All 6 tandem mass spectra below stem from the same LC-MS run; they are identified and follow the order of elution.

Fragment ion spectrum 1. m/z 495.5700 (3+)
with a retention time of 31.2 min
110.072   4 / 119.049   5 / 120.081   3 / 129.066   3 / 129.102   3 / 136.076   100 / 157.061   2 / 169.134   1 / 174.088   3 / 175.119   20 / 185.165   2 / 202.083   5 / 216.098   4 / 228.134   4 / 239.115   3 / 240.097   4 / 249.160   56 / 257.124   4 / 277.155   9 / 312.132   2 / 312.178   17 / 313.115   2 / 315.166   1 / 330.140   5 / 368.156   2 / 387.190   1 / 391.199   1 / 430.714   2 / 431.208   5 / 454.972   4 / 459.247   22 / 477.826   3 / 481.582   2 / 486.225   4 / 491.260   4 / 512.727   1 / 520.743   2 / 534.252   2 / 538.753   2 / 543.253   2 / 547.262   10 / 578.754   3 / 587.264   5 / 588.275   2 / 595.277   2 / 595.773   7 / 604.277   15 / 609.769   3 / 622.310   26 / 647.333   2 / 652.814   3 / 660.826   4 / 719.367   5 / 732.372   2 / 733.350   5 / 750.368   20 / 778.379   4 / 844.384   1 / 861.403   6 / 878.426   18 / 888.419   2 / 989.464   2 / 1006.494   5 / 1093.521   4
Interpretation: YLNSQQQYFHR as its M+1 isotope
P(correct): 90%
PTMs: none
Bond coverage: 10 of 10
Protein match: Nuclear factor related to kappa-B-binding protein (NFRKB, Q6P4R8)
Protein positions: 135-145
Assignments: 110.07 -> H immonium | 120.08 -> F immonium | 136.08 -> Y immonium | 174.09 -> internal-NS-CO | 175.12 -> y1 | 202.08 -> internal-NS | 216.10 -> internal-SQ | 228.13 -> internal-LN | 249.16 -> a2 | 257.12 -> internal-QQ | 277.16 -> b2 | 312.13 -> internal-NSQ-H2O | 312.18 -> y2 | 315.17 -> internal-LNS | 330.14 -> internal-NSQ | 391.20 -> b3 | 431.21 -> y6-NH3 2+ | 459.25 -> y3 | 538.75 -> y8-NH3 2+ | 547.26 -> y8 2+ | 588.28 -> b5-H2O | 595.28 -> y9-H2O 2+ | 595.77 -> y9-NH3 2+ | 622.31 -> y4 | 660.83 -> y10 2+ | 750.37 -> y5 | 861.40 -> y6-NH3 | 878.43 -> y6 | 989.46 -> y7-NH3 | 1006.49 -> y7 | 1093.52 -> y8

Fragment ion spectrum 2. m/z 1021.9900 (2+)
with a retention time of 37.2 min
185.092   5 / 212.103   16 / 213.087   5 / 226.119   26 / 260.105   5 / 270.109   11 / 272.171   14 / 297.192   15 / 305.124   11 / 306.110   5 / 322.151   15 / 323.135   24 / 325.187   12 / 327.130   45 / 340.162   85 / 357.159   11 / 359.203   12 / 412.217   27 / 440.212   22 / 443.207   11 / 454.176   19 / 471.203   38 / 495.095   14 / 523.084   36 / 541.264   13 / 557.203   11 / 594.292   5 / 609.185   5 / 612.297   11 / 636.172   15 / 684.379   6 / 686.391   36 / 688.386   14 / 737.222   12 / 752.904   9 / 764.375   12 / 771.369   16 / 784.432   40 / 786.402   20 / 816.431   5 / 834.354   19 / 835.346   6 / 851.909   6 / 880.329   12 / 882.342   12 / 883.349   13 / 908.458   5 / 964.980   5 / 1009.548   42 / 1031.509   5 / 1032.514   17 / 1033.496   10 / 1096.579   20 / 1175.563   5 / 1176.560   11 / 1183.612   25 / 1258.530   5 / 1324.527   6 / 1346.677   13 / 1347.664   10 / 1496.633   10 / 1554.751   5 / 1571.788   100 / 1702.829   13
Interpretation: NPQMPQYSSPQPGSALSPR as its M+1 isotope
P(correct): 90%
PTMs: none
Bond coverage: 10 of 18
Protein match: AT-rich interactive domain-containing protein 1A (ARID1A, O14497)
Protein positions: 756-774
Assignments: 185.09 -> internal-SP | 212.10 -> b2 | 226.12 -> internal-PQ | 260.11 -> internal-QM | 272.17 -> y2 | 322.15 -> b3-H2O | 323.14 -> b3-NH3 | 340.16 -> b3 | 357.16 -> internal-PQM | 359.20 -> y3 | 443.21 -> a4 | 454.18 -> b4-NH3 | 471.20 -> b4 | 784.43 -> y8 | 786.40 -> y15 2+ | 851.91 -> y16 2+ | 1009.55 -> y10 | 1096.58 -> y11 | 1183.61 -> y12 | 1258.53 -> b11 | 1346.68 -> y13 | 1554.75 -> y15-NH3 | 1571.79 -> y15 | 1702.83 -> y16

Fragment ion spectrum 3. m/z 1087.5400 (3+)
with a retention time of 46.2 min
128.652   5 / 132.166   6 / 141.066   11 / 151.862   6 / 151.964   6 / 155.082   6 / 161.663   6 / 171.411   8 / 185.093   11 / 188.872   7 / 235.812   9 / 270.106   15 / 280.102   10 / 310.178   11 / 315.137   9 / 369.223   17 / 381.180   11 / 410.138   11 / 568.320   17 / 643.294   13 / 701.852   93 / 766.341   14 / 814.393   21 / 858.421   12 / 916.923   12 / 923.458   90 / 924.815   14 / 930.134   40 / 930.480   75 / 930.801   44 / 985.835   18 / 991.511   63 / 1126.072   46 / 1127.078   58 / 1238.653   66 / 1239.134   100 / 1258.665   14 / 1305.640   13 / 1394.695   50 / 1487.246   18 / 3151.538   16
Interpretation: GTEPSPGGTPQPSRPVSPAGPPEGVPEEAQPPR as its M+1 isotope
P(correct): 85%
Alternatives: GTEPSPGGTPQ[Deamidated]PSRPVSPAGPPEGVPEEAQPPR (prob. 5%)
PTMs: none
Bond coverage: 8 of 32
Protein match: B-cell CLL/lymphoma 7 protein family member C (BCL7C, Q8WUZ0)
Protein positions: 110-142
Assignments under the best match: 141.07 -> b2-H2O | 155.08 -> internal-PG | 185.09 -> internal-PS | 270.11 -> b3-H2O | 369.22 -> y3 | 568.32 -> y5 | 701.85 -> y13 2+ | 766.34 -> b9-H2O | 814.39 -> y16 2+ | 923.46 -> y8 | 1126.07 -> y22 2+ | 1305.64 -> y12 | 1394.70 -> y28 2+

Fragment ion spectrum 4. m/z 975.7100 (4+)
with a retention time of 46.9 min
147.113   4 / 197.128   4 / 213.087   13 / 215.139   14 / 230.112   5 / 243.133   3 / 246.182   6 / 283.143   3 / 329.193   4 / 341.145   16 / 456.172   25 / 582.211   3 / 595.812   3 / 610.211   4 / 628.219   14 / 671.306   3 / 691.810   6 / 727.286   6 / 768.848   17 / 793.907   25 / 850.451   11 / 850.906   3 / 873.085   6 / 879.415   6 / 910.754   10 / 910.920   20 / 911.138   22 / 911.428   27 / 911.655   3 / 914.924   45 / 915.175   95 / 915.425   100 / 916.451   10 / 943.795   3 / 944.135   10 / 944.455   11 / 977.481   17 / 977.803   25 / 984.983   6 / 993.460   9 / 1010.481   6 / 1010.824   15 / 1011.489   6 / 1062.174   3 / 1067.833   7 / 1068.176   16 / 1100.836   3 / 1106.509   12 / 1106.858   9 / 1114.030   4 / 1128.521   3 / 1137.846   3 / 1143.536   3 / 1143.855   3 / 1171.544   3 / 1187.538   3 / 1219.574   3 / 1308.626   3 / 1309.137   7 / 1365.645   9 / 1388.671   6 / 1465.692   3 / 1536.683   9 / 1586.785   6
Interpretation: ELPDQDGDVTVNFENSNGHMIPIGEESTREENVVK as its M+1 isotope
P(correct): 90%
PTMs: none
Bond coverage: 12 of 34
Protein match: Phosphatase and actin regulator 2 (PHACTR2, O75167)
Protein positions: 83-117
Assignments: 147.11 -> y1 | 215.14 -> a2 | 243.13 -> b2 | 246.18 -> y2 | 595.81 -> y10 2+ | 793.91 -> y14 2+ | 850.45 -> y15 2+ | 910.75 -> y24 3+ | 914.92 -> y33 4+ | 915.18 -> y33 4+ M+1 | 915.43 -> y33 4+ M+2 | 943.80 -> y25 3+ | 944.14 -> y25 3+ M+1 | 977.48 -> y26 3+ | 1010.48 -> y27 3+ | 1010.82 -> y27 3+ M+1 | 1067.83 -> y29 3+ | 1068.18 -> y29 3+ M+1 | 1219.57 -> y33 3+ | 1308.63 -> y23 2+ | 1309.14 -> y23 2+ M+1 | 1365.65 -> y24 2+ | 1465.69 -> y26 2+ | 1586.79 -> y14

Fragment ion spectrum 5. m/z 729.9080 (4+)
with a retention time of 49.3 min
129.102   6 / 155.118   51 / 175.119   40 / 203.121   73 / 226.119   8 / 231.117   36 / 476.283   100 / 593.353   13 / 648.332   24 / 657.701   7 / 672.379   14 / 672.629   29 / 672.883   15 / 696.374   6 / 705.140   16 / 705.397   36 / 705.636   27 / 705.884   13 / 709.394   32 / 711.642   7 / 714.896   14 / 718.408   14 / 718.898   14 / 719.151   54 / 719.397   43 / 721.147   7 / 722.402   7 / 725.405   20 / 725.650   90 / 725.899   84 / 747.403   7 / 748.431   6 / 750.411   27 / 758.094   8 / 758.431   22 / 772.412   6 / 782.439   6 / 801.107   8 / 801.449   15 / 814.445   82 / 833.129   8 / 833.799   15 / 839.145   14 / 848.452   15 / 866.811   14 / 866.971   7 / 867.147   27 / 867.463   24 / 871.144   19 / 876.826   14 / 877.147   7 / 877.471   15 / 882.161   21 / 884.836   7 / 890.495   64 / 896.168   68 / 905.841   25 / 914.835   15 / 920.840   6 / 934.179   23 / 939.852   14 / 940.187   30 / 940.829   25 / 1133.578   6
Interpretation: VMATIEKVRRWEKRWVTVGDTSLR
P(correct): 99%
PTMs: none
Bond coverage: 14 of 23
Protein match: B-cell CLL/lymphoma 7 protein family member C (BCL7C, Q8WUZ0)
Protein positions: 21-44
Assignments: 175.12 -> y1 | 203.12 -> a2 | 231.12 -> b2 | 476.28 -> y4 | 648.33 -> y6 | 672.38 -> y22 4+ | 672.63 -> y22 4+ M+1 | 672.88 -> y22 4+ M+2 | 705.14 -> y23 4+ | 705.40 -> y23 4+ M+1 | 709.39 -> y12 2+ | 725.41 -> prec-H2O 4+ | 725.65 -> prec-NH3 4+ | 725.90 -> prec-NH3 4+ M+1 | 747.40 -> y7 | 750.41 -> b12 2+ | 758.09 -> y18 3+ | 758.43 -> y18 3+ M+1 | 801.11 -> y19 3+ | 814.45 -> b13 2+ | 848.45 -> y8 | 866.97 -> y14 2+ | 877.15 -> b22 3+ | 896.17 -> y22 3+ | 914.84 -> b23 3+ | 939.85 -> y23 3+ | 940.19 -> y23 3+ M+1 | 1133.58 -> y10

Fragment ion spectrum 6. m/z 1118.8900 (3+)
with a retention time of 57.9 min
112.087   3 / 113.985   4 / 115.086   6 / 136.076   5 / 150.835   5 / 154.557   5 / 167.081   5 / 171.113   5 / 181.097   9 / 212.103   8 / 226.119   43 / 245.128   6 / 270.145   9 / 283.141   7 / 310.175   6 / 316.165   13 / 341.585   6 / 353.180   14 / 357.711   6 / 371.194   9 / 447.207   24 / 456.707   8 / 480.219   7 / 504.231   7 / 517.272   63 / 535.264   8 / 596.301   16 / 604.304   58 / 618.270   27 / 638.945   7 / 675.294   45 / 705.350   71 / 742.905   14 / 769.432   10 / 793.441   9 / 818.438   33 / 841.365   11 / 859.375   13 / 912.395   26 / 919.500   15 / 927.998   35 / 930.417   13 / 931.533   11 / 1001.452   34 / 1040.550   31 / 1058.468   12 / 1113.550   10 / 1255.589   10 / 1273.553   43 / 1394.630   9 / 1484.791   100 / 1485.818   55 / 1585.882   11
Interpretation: [Acetyl]-FGAMGGGGPSAAGGGTPQPTATPTLNQLLTSPSSAR
P(correct): 90%
PTMs: acetylation on the N-terminus
Bond coverage: 9 of 35
Protein match: AT-rich interactive domain-containing protein 1A (ARID1A, O14497)
Protein positions: 271-306
Assignments: 112.09 -> R-NH3 immonium | 212.10 -> internal-GGP | 226.12 -> internal-PQ | 270.15 -> internal-PTA | 316.17 -> y3-NH3 | 353.18 -> y7 2+ | 371.19 -> internal-PTAT | 517.27 -> y5 | 596.30 -> internal-PQPTAT | 604.30 -> y6 | 705.35 -> y7 | 742.91 -> y14 2+ | 793.44 -> y15 2+ | 818.44 -> y8 | 919.50 -> y18-NH3 2+ | 928.00 -> y18 2+ | 931.53 -> y9 | 1040.55 -> y20 2+ | 1484.79 -> y14

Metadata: Sample from Homo sapiens. Proteolysis: trypsin. Spectra were acquired by HCD fragmentation.